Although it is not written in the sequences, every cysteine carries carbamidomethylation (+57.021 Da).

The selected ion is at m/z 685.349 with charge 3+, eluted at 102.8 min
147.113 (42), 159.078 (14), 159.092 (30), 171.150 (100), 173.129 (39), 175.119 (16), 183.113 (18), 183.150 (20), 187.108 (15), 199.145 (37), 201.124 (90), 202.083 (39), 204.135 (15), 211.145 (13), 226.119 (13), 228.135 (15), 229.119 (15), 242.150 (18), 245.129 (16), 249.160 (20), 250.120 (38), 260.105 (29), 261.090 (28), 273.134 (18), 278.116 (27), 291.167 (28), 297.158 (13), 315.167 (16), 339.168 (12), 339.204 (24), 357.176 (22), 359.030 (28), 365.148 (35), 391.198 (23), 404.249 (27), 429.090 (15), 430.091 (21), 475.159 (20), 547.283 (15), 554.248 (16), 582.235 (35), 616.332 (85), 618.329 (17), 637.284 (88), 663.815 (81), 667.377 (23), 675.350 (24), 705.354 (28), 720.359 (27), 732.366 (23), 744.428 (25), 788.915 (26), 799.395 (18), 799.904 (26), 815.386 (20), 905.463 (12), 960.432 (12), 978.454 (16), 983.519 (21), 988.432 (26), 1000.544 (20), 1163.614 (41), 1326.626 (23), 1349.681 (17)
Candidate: ISNYLNWYQQKPDGTVK
Posterior probability: 0.99
Modifications: none | Formula: C94H140N24O28 | Bonds covered: 11 of 16 | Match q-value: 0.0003 | Neutral mass: 2053.025 Da | Specificity: one end was not made by the enzyme
Peak labels: 201.124 b(2), 616.332 y(6), 147.113 y(1), 1163.614 y(10), 173.129 a(2), 365.148 int. SNY, 159.092 imm W, 705.354 b(6), 404.249 y(4), 788.915 y(13)++, 744.428 y(7), 675.350 y(11)++, 391.198 int. NYL, 732.366 y(12)++, 983.519 y(9)-NH3, 1000.544 y(9), 183.113 b(2)-H2O, 1349.681 y(11), 315.167 b(3), 297.158 b(3)-H2O

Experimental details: Digestion protease: trypsin. Instrument used: Q Exactive HF. Fragmentation used: HCD.